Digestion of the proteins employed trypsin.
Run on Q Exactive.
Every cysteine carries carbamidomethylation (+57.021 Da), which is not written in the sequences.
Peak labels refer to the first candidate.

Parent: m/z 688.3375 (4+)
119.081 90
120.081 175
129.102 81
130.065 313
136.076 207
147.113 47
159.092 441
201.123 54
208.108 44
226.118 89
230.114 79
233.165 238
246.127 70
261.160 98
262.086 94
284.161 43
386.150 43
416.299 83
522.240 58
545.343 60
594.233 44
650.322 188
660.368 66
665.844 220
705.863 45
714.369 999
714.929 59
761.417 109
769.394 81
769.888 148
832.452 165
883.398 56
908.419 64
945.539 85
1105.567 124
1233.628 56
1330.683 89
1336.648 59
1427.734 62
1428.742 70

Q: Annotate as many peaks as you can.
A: 147.113: y1; 416.299: y3; 545.343: y4; 660.368: y5; 761.417: y6; 832.452: y7; 945.539: y8; 1105.567: y9; 1233.628: y10; 1330.683: y11; 665.844: y11(2+); 1427.734: y12; 714.369: y12(2+); 261.160: b2; 522.240: b4; 908.419: b8; 129.102: y1-H2O; 705.863: y12-NH3(2+); 769.394: y13-H2O(2+); 769.888: y13-NH3(2+); 233.165: a2; 201.123: IS internal; 226.118: QP internal; 230.114: TQ internal; 262.086: TC internal; 386.150: PQC internal; 120.081: imm(F); 159.092: imm(W); 1428.742: y12+i

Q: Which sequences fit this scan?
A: FITCISGEWTQPPQCIATDELRK 99%